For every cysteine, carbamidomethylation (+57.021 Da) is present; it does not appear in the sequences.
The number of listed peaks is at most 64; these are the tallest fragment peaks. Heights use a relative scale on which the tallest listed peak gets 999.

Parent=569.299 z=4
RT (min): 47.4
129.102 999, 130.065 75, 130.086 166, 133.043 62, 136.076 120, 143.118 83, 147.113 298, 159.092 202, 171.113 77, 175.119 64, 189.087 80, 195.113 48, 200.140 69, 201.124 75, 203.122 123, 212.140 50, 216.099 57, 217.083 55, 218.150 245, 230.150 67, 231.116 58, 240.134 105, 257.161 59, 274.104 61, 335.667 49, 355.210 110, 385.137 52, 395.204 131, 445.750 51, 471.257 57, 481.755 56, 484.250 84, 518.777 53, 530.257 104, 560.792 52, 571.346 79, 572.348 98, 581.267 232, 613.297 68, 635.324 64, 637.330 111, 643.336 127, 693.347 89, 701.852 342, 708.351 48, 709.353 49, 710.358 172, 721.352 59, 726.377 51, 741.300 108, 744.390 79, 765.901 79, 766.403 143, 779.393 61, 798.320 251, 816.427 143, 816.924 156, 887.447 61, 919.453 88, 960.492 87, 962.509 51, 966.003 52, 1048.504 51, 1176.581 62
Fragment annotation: y1+ (147.113) | y2+ (218.150) | y3+ (355.210) | y4+ (484.250) | y5+ (613.297) | y6+ (726.377) | y10++ (637.330) | y11++ (701.852) | y12++ (765.901) | y13++ (816.427) | y16++ (966.003) | b2+ (257.161) | b5+ (530.257) | b6+ (643.336) | b7+ (744.390) | b16++ (960.492) | y1-H2O+ (129.102) | y1-NH3+ (130.086) | y2-H2O+ (200.140) | y2-NH3+ (201.124) | y6-NH3+ (709.353) | y11-NH3++ (693.347) | b2-NH3+ (240.134) | b15-NH3++ (887.447) | internal SEG (274.104) | imm(Y) (136.076) | y12++ iso1 (766.403) | y13++ iso1 (816.924)
Interpretation: KQSEGLTKEYDRLLEEHAK
Confidence: very strong
Formula: C98H160N28O34 | Calculated mass: 2273.1652 Da | Intensity explained: 58% | Cleavages seen: 13 of 18 | From protein: B-cell receptor-associated protein 31 (BCAP31, P51572) | Organism: Homo sapiens

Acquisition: In terms of species, the sample is from Homo sapiens. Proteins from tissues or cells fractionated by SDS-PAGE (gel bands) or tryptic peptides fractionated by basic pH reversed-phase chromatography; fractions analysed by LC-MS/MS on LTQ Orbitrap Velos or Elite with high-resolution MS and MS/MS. Recorded for this sample: clinical group: histologically normal; time: fetal; material: liver; extract: basic reversed-phase peptide fractionation; method: basic reversed-phase fractionation, LTQ Orbitrap Elite; fraction: 18. Proteins were proteolysed with trypsin. Fragmentation type: HCD.